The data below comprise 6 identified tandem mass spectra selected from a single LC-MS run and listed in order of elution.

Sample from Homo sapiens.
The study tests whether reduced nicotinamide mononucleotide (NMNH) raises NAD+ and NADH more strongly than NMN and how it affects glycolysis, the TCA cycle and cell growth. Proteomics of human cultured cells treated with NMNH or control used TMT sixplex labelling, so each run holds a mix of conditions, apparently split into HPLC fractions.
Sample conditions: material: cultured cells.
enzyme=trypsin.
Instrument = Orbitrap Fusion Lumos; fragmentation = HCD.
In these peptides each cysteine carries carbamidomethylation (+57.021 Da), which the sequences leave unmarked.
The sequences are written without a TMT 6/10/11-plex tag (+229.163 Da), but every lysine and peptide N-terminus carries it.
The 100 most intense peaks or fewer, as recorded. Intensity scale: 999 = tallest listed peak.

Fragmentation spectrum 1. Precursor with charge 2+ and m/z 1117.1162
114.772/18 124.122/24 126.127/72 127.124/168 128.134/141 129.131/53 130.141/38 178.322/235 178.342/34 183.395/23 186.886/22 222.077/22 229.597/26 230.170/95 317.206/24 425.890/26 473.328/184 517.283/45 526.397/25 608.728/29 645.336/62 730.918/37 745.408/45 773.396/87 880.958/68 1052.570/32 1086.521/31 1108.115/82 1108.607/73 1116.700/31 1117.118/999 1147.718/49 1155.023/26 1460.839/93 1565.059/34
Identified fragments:
precursor++	1117.118
y2+	473.328
reporter	127.124
reporter	128.134
whole tag	230.170
y9+	1460.839
b5+	773.396
precursor-H2O++	1108.115
reporter	126.127
b12++	880.958
b4+	645.336
reporter	129.131
y6+	1147.718
b3+	517.283
a5+	745.408
reporter	130.141
y9++	730.918
b8+	1086.521
b1+	317.206
Call: SAEQQPSEKSTEPK
Est. probability: 0.90
Explained intensity: 78%
Precursor neutral mass: 2232.218 Da

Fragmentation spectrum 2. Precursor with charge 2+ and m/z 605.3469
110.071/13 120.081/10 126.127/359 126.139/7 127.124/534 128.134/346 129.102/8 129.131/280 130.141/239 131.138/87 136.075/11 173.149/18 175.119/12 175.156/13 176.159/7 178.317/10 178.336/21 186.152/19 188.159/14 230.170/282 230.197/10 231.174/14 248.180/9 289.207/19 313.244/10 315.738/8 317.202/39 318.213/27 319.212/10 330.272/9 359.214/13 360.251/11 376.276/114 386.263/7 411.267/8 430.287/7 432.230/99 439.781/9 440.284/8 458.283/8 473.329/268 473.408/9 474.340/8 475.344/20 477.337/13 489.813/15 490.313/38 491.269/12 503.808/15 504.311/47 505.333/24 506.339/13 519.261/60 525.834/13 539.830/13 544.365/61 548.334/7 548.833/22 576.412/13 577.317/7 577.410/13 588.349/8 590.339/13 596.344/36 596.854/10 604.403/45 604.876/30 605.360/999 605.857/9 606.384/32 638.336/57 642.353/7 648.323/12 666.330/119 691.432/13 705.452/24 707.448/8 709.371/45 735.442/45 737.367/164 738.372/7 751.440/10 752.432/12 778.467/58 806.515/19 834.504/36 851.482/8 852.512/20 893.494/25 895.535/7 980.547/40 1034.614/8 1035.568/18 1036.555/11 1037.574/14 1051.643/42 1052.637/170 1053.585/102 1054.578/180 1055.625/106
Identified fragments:
reporter	127.124
reporter	126.127
reporter	128.134
whole tag	230.170
reporter	129.131
y2+	473.329
reporter	130.141
b5+	737.367
b4+	666.330
y1+	376.276
b2+	432.230
reporter	131.138
y3+	544.365
b3+	519.261
y5+	778.467
a4+	638.336
a5+	709.371
b1+	317.202
precursor-H2O++	596.344
y6+	893.494
a1+	289.207
whole tag isotope	231.174
y4+	691.432
a3+	491.269
b4-H2O+	648.323
imm. F	120.081
b5+ isotope	738.372
Call: SDSFAPK
Est. probability: 0.99
Explained intensity: 56%
Precursor neutral mass: 1208.679 Da

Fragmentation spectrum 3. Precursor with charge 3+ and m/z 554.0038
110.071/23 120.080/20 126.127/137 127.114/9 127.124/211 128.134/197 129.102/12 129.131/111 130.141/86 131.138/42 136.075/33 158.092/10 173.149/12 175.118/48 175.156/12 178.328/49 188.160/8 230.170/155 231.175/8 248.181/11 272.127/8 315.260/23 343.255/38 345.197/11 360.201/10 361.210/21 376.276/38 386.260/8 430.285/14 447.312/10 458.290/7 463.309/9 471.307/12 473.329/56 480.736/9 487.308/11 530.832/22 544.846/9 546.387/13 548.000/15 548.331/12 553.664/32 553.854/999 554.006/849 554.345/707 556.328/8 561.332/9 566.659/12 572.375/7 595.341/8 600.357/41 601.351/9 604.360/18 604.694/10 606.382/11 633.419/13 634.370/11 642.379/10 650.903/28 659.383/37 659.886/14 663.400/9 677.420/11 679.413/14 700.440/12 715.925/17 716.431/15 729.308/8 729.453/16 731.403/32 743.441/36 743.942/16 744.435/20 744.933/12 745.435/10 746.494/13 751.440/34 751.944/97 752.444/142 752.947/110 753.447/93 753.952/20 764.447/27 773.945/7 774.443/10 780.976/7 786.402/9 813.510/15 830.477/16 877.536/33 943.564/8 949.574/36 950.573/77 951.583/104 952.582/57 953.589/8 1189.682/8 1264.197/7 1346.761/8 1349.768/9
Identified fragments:
precursor+++	554.006
precursor+++ isotope	554.345
reporter	127.124
reporter	128.134
whole tag	230.170
reporter	126.127
reporter	129.131
reporter	130.141
y1+	175.118
reporter	131.138
b3+	600.357
b1+	343.255
y9++	659.383
b9++	743.441
b4+	731.403
b7++	650.903
a1+	315.260
y7++	530.832
b9++ isotope	743.942
b5+	830.477
y5-NH3+	813.510
precursor-H2O+++	548.000
y9++ isotope	659.886
b8++	679.413
b2+	471.307
y4-NH3+	700.440
precursor-H2O+++ isotope	548.331
y3+	360.201
y1-NH3+	158.092
y8++	595.341
b6+	943.564
whole tag isotope	231.175
y8+	1189.682
Call: LQEMVLKGQR
Est. probability: 0.99
Explained intensity: 53%
Precursor neutral mass: 1658.990 Da

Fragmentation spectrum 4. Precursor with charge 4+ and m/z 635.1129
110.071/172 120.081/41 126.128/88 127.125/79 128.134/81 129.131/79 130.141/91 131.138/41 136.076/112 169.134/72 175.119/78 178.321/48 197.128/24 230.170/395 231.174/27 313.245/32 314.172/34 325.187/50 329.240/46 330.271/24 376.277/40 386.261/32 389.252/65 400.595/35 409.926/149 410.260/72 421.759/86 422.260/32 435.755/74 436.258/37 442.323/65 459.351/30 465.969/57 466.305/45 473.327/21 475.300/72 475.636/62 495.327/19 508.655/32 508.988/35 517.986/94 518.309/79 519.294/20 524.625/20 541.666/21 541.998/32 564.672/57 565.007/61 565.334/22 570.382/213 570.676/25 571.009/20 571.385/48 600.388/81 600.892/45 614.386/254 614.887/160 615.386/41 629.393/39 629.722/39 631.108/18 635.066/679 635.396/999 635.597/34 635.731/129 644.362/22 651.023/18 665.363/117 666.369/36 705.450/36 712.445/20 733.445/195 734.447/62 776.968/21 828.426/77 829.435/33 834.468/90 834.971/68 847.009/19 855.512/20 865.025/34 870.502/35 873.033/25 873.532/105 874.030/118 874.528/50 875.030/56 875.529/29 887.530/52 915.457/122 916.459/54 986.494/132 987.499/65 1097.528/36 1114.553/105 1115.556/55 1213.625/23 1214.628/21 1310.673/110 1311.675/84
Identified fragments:
whole tag	230.170
b6++	614.386
b3+	570.382
b4+	733.445
imm. H	110.071
b6++ isotope	614.887
b6+++	409.926
y8+	986.494
y7+	915.457
y5+	665.363
imm. Y	136.076
y11+	1310.673
y9+	1114.553
b9+++	517.986
reporter	130.141
y12++	834.468
reporter	126.128
y11+ isotope	1311.675
reporter	128.134
reporter	129.131
reporter	127.125
y1+	175.119
y6+	828.426
b5++	435.755
int PV-CO	169.134
b8+++	475.300
b6+++ isotope	410.260
y12++ isotope	834.971
y3+	389.252
b2+	442.323
y8+ isotope	987.499
b8+++ isotope	475.636
b4+ isotope	734.447
y9+ isotope	1115.556
y7+ isotope	916.459
int PVQ	325.187
b3+ isotope	571.385
b1+	329.240
imm. F	120.081
b6++ 2nd isotope	615.386
reporter	131.138
b5++ isotope	436.258
y5+ isotope	666.369
y9-NH3+	1097.528
a4+	705.450
b5+	870.502
y6+ isotope	829.435
b10+++ isotope	541.998
whole tag isotope	231.174
b11+++	570.676
int PV	197.128
y10+	1213.625
b10+++	541.666
y10+ isotope	1214.628
b11+++ isotope	571.009
b8++	712.445
b11++	855.512
int HK	495.327
Call: VLQYHKPVQASYFETLR
Est. probability: 0.99
Explained intensity: 57%
Precursor neutral mass: 2536.422 Da

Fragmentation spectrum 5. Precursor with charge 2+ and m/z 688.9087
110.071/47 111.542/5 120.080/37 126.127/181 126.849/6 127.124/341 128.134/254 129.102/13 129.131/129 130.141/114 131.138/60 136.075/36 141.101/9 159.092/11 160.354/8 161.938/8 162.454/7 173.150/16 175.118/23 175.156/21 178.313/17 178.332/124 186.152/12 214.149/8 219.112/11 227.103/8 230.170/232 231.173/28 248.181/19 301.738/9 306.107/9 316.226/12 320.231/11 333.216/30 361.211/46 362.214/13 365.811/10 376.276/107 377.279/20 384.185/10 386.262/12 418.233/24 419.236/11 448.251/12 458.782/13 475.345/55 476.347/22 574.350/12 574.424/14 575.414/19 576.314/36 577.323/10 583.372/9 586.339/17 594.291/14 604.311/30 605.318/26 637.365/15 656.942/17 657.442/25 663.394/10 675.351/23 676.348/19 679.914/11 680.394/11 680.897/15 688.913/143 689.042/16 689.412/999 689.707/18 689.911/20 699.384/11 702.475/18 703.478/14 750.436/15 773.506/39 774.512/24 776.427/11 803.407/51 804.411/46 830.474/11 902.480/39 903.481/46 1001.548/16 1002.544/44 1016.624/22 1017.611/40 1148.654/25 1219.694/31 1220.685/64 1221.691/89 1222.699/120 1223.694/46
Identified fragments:
reporter	127.124
reporter	128.134
whole tag	230.170
reporter	126.127
precursor++	688.913
reporter	129.131
reporter	130.141
y1+	376.276
reporter	131.138
y2+	475.345
b5+	803.407
b1+	361.211
b5+ isotope	804.411
b6+	902.480
y5+	773.506
a3+	576.314
a1+	333.216
b3+	604.311
whole tag isotope	231.173
y5+ isotope	774.512
b2+	418.233
b4+	675.351
y2+ isotope	476.347
y7+	1016.624
y1+ isotope	377.279
y4+	702.475
b7+	1001.548
precursor-NH3++ isotope	680.897
y4+ isotope	703.478
b1+ isotope	362.214
precursor-NH3++	680.394
precursor-H2O++	679.914
imm. W	159.092
b2+ isotope	419.236
a3+ isotope	577.323
Call: MGWAQVVK
Est. probability: 0.99
Explained intensity: 49%
Precursor neutral mass: 1375.803 Da

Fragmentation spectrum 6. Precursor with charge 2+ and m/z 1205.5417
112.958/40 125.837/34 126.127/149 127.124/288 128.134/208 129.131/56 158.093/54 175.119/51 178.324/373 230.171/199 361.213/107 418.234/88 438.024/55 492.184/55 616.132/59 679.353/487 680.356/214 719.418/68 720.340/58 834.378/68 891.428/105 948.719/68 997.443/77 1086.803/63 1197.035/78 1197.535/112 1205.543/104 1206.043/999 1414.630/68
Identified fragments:
y7+	679.353
reporter	127.124
y7+ isotope	680.356
reporter	128.134
whole tag	230.171
reporter	126.127
precursor-NH3++ isotope	1197.535
b1+	361.213
y9+	891.428
precursor++	1205.543
b2+	418.234
precursor-NH3++	1197.035
b7+	997.443
b6+	834.378
b5+	720.340
reporter	129.131
y1-NH3+	158.093
y1+	175.119
Call: MGMGNNYSGGYGTPDGLGGYGR
Est. probability: 0.90
Explained intensity: 57%
Precursor neutral mass: 2409.069 Da